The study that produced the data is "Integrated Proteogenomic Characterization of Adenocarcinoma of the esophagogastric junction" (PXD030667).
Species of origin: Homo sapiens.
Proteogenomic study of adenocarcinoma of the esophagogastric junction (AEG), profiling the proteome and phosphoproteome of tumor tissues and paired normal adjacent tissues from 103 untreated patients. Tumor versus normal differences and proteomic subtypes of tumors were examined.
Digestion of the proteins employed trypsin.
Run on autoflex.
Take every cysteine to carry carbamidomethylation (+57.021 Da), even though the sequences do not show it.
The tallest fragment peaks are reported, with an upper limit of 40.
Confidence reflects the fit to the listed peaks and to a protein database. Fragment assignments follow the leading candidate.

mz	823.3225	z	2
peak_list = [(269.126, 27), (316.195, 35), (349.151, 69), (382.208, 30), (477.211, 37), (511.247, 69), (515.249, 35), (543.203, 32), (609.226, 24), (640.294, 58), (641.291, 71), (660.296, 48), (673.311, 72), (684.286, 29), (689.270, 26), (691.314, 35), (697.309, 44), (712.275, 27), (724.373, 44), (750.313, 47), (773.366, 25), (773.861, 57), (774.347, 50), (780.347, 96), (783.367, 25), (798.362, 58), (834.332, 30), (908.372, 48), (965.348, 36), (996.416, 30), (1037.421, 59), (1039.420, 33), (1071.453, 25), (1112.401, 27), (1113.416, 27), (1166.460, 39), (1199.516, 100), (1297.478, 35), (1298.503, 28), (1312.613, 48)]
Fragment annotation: 1199.52 b13-H3PO4 | 349.15 y3 | 511.25 b6-H3PO4 | 1037.42 y10 | 798.36 b9-H3PO4 | 640.29 b7-H3PO4 | 774.35 precursor-H3PO4²⁺ | 1312.61 b14-H3PO4 | 908.37 y9 | 750.31 y7 | 697.31 b8-H3PO4 | 1166.46 y11 | 477.21 y4 | 965.35 b10-H2O | 1297.48 b13 | 382.21 b5-H3PO4 | 834.33 y8-NH3 | 269.13 b4-H3PO4 | 1112.40 b11 | 1071.45 b12-H3PO4 | 609.23 b6
Best hit: S[Phospho]AGALEEGTSEGQLCG (prob. 99%)
Chemical formula: C61H101N18O31PS
Monoisotopic mass: 1644.6338 Da
Error: -2.1 ppm
Intensity explained: 55%
Source protein: Armadillo repeat-containing protein 10 (ARMC10, Q8N2F6)
Organism: Homo sapiens
Termini: one end was not made by the enzyme
Residues whose order the peaks leave open: S1-L5, G8-T9, S10-E11, L14-G16